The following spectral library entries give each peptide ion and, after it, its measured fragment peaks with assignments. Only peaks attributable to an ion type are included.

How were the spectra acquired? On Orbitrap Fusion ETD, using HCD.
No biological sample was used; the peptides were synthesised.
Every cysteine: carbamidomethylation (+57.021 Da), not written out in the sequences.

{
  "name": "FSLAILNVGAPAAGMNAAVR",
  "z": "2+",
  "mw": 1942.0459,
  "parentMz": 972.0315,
  "moz": [120.080,175.119,228.131,272.162,298.212,330.180,348.192,385.245,419.230,504.315,514.306,532.313,718.361,789.402,957.493,1028.531,1085.552,1184.628,1185.613,1298.653,1411.749],
  "y": [29,37,39,67,63,50,121,49,184,38,49,121,51,36,683,182,999,225,64,344,260],
  "annotation": ["immonium F","y_1","int. LN","int. SLA","int. LAI","b_3-H2O","b_3","int. SLAI","b_4","a_5","b_5-H2O","b_5","y_7","y_8","y_10","y_11","y_12","y_13","y_13 M+1","y_14","y_15"]
}
Posterior probability: 0.99

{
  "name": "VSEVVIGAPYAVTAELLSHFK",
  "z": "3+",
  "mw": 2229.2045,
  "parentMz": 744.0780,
  "moz": [169.097,187.108,217.081,229.119,233.129,261.122,270.181,298.140,316.150,332.160,341.217,387.224,397.208,415.219,431.234,514.286,518.273,631.361,738.399,773.918,802.429,858.970,873.482,908.503,944.520,1045.567,1144.636,1215.677,1475.795,1476.780],
  "y": [102,93,78,83,61,59,101,390,470,109,76,119,100,429,128,125,150,74,999,146,426,400,110,159,156,417,215,144,267,189],
  "annotation": ["b_2-H2O","b_2","int. SE","int. EV","int. PY-CO","int. PY","int. VIG","b_3-H2O","b_3","int. APY","int. VIGA","a_4","b_4-H2O","b_4","int. PYAV","b_5","y_4","y_5","y_13++","y_14++","y_15++","y_16++","y_7","y_17++","y_8","y_9","y_10","y_11","y_13","y_13 M+1"]
}
Posterior probability: 0.99

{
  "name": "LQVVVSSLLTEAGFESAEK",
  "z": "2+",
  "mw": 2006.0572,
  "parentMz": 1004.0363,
  "moz": [120.081,129.102,199.145,242.150,341.218,440.287,767.357,838.393,995.516,1068.487,1181.563,1468.714,1469.712,1567.796,1568.787],
  "y": [135,137,141,974,999,330,308,198,211,975,887,580,658,228,240],
  "annotation": ["immonium F","y_1-H2O","int. VV","b_2","b_3","b_4","y_7","y_8","parent-NH3++","y_10","y_11","y_14","y_14 M+1","y_15","y_15 M+1"]
}
Posterior probability: 0.99

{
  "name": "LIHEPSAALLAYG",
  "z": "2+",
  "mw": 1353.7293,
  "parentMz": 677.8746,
  "moz": [110.072,136.076,157.134,185.128,199.180,207.113,227.175,235.108,239.102,410.222,466.764,493.279,523.306,819.437,932.523,1045.605,1116.642],
  "y": [162,798,72,93,79,185,132,128,582,230,437,209,279,468,999,269,424],
  "annotation": ["immonium H","immonium Y","int. AL-CO","int. AL","a_2","int. AY-CO","b_2","int. AY","y_2","b_8++","b_9++","b_4","b_10++","b_8","b_9","b_10","b_11"]
}
Posterior probability: 0.99

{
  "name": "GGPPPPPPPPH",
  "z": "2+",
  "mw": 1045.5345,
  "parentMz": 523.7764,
  "moz": [110.071,155.082,156.077,195.112,212.103,253.130,292.165,309.156,321.173,350.183,369.700,406.207,418.226,447.236,466.753,515.260,544.288,641.340,738.396,835.449],
  "y": [219,50,75,130,430,70,92,227,86,207,354,85,406,369,999,54,524,558,333,209],
  "annotation": ["immonium H","int. GP","y_1","int. PP","b_3","y_2","int. PPP","b_4","y_6++","y_3","y_7++","b_5","y_8++","y_4","y_9++","parent-NH3++","y_5","y_6","y_7","y_8"]
}
Posterior probability: 0.99